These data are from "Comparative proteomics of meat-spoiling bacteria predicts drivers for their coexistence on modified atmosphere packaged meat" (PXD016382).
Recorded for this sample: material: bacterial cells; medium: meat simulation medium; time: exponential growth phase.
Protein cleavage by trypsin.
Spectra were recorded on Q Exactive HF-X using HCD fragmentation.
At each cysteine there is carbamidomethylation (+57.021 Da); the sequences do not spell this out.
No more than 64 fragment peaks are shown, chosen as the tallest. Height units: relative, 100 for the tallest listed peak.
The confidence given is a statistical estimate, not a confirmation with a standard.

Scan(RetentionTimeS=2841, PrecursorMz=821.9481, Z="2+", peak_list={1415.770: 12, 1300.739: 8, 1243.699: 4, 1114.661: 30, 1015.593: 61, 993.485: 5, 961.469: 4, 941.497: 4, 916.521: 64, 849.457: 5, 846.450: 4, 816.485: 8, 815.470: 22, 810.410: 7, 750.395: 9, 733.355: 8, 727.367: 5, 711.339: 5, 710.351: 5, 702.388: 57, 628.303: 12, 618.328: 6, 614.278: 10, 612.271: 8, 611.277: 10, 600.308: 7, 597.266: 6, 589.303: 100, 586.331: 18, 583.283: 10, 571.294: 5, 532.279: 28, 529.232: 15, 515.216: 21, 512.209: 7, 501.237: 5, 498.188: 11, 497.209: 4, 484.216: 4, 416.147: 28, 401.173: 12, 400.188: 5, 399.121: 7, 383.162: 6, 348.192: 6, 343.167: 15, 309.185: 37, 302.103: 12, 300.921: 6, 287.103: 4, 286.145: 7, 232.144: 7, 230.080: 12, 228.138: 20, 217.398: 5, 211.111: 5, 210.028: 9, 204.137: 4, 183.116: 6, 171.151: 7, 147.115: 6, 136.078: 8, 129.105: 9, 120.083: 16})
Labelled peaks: 129.11 [y1-18] | 147.12 [y1] | 204.14 [y2] | 211.11 [b2-17] | 228.14 [b2] | 230.08 [int. ND] | 286.15 [int. GEV] | 287.10 [int. NDG] | 302.10 [int. DGE] | 343.17 [b3] | 348.19 [y4] | 383.16 [b4-17] | 400.19 [b4] | 401.17 [int. DGEV] | 416.15 [int. NDGE] | 501.24 [a5] | 512.21 [b5-17] | 529.23 [b5] | 532.28 [y6] | 571.29 [y7-18] | 589.30 [y7] | 600.31 [a6] | 611.28 [b6-17] | 628.30 [b6] | 702.39 [y8] | 710.35 [b7-17] | 727.37 [b7] | 810.41 [b8-18] | 815.47 [y9] | 916.52 [y10] | 1015.59 [y11] | 1114.66 [y12] | 1243.70 [y13] | 1300.74 [y14]
Possible identities:
1. INDGEVVTIIGPSGSGK, 99%
Modifications: none | Elemental formula: C70H119N19O26 | Mass error: +14.8 ppm | Bonds covered: 13 of 16 | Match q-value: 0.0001 | From protein: Amino acid ABC transporter ATP-binding protein (artR, A0A1D2KPF1) | Protein positions: 24-40 | Order not fixed by the main ion series: I1-N2, P12-S13, G14-S15